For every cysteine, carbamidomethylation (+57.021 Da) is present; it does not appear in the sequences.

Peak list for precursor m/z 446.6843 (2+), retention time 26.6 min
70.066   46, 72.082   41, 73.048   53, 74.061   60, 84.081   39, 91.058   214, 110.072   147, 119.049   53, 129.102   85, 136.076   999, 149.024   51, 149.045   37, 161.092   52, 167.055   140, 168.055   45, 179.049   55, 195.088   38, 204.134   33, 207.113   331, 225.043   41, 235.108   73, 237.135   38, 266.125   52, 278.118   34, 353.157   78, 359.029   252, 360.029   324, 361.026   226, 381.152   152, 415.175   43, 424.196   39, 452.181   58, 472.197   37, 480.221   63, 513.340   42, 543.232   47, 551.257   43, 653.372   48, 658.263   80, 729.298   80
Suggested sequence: YADAGHVC (high)
Modified residues: only the fixed ones; Molecular formula: C37H53N11O13S; Calculated monoisotopic mass: 891.3545 Da; Bonds covered: 7 of 7; Precursor neutral mass: 891.354 Da
Marked peaks: immonium V at 72.08, immonium H at 110.07, immonium Y at 136.08, y1 at 179.05, int. GH at 195.09, a2 at 207.11, b2 at 235.11, int. HV at 237.14, int. AGH at 266.13, y2 at 278.12, int. DAGH at 381.15, y3 at 415.18, y4 at 472.20, y5 at 543.23, y6 at 658.26, y7 at 729.30

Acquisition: Biological source: Homo sapiens. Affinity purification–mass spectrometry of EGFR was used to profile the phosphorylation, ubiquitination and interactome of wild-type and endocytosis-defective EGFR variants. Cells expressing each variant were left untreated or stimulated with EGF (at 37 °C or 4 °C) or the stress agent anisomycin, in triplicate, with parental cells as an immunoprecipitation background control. Fragmentation was done with HCD.